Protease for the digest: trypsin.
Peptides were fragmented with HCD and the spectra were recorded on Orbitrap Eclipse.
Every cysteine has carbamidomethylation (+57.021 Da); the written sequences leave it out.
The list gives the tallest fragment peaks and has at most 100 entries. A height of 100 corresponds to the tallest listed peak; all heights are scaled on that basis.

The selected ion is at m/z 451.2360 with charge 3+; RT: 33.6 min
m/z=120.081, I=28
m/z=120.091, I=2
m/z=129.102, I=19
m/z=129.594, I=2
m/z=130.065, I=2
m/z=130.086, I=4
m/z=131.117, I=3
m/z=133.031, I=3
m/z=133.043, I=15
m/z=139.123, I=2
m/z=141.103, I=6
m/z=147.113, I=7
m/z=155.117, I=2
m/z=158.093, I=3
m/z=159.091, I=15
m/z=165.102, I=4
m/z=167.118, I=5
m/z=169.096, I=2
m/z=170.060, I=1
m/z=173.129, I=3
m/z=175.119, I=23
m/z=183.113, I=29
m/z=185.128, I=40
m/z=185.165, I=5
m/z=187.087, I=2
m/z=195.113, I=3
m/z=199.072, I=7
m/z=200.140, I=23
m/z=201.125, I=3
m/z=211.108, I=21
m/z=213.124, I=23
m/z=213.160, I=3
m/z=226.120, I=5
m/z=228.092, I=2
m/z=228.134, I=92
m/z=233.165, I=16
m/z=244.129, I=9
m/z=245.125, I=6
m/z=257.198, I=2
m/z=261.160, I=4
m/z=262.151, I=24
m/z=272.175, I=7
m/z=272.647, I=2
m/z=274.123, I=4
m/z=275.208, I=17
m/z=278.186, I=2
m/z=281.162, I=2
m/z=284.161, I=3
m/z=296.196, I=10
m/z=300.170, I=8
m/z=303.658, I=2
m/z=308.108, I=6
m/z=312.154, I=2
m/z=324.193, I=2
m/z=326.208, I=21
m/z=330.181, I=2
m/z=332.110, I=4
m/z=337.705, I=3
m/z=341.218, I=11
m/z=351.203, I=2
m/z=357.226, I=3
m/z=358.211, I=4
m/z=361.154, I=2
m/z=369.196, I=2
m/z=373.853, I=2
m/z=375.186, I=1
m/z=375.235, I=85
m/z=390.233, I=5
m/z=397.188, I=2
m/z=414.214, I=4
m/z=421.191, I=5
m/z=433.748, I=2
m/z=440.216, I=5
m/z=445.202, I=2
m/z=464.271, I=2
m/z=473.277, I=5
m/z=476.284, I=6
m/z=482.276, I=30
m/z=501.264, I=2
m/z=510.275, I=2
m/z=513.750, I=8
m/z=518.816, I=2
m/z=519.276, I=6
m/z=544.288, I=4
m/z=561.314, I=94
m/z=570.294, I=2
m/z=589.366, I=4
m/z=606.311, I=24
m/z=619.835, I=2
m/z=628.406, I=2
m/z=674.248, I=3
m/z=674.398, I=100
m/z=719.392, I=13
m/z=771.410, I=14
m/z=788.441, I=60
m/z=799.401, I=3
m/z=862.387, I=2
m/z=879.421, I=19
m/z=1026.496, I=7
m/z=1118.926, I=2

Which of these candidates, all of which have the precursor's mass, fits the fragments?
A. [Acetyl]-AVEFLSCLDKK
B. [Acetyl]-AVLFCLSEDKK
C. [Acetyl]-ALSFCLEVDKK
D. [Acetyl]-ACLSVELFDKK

B, which is [Acetyl]-AVLFCLSEDKK.

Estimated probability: 85%
Fragment ions: [(147.113, "y1"), (275.208, "y2"), (390.233, "y3"), (519.276, "y4"), (606.311, "y5"), (303.658, "y5++"), (719.392, "y6"), (879.421, "y7"), (440.216, "y7++"), (1026.496, "y8"), (513.750, "y8++"), (570.294, "y9++"), (619.835, "y10++"), (213.124, "b2"), (326.208, "b3"), (473.277, "b4"), (129.102, "y1-H2O"), (130.086, "y1-NH3"), (257.198, "y2-H2O"), (129.594, "y2-NH3++"), (501.264, "y4-H2O"), (862.387, "y7-NH3"), (195.113, "b2-H2O"), (185.128, "a2"), (332.110, "internal SED"), (361.154, "internal CLS"), (421.191, "internal LFC"), (120.081, "immonium F"), (133.043, "immonium C(cam)")]